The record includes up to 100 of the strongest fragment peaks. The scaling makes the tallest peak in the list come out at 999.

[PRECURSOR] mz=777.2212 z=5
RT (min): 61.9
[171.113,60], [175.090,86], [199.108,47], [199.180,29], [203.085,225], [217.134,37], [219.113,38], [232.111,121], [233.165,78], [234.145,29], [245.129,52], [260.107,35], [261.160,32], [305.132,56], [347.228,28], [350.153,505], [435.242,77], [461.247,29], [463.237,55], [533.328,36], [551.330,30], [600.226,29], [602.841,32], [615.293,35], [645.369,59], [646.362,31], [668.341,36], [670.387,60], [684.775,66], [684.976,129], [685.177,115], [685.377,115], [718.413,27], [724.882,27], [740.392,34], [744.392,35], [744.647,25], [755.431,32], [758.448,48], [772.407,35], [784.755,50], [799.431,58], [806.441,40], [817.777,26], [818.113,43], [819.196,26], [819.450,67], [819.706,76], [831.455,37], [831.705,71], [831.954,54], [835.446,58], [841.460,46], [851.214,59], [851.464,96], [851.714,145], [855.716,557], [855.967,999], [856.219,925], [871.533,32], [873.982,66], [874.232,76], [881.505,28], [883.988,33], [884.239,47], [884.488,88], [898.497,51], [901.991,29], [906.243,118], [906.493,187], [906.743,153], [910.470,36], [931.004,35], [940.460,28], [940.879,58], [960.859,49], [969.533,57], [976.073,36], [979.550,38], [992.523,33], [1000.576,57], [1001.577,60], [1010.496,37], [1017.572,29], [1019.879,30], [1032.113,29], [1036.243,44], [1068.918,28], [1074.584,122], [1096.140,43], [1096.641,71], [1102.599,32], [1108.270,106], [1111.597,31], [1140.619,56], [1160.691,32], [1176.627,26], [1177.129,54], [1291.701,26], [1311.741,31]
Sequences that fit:
  MAFLPTDGNDAQSSKKQLILARSVLEVAVEHSVLSK (0.90)
Chemical formula: C170H285N47O54S | Error: -0.6 ppm | Matched intensity: 22% | From protein: 26S proteasome non-ATPase regulatory subunit 8 (Rpn12, Q9V436) | Order not fixed by the main ion series: M1-A2, G8-D10, A11-K16, L18-V27, S32-V33, S35-K36
What each peak is: 350.15: b3, 203.09: b2, 1074.58: y30+++, 1108.27: y31+++, 175.09: a2, 435.24: a4, 1096.64: y20++ isotope, 670.39: y6, 940.88: y26+++, 799.43: y7, 969.53: y9, 1140.62: y32+++, 463.24: b4, 898.50: y8, 1036.24: y29+++, 1096.14: y20++, 533.33: y5, 234.15: y2, 600.23: int. PTDGND, 1032.11: y19++, 347.23: y3

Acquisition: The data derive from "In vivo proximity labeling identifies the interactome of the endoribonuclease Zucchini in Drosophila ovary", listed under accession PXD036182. Organism(s): Drosophila melanogaster. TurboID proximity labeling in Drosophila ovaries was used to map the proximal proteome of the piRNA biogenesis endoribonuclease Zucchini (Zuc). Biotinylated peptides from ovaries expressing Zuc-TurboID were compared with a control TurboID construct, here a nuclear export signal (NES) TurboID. Digestion enzyme: trypsin. MS2 spectra: HCD, acquired on Orbitrap Eclipse.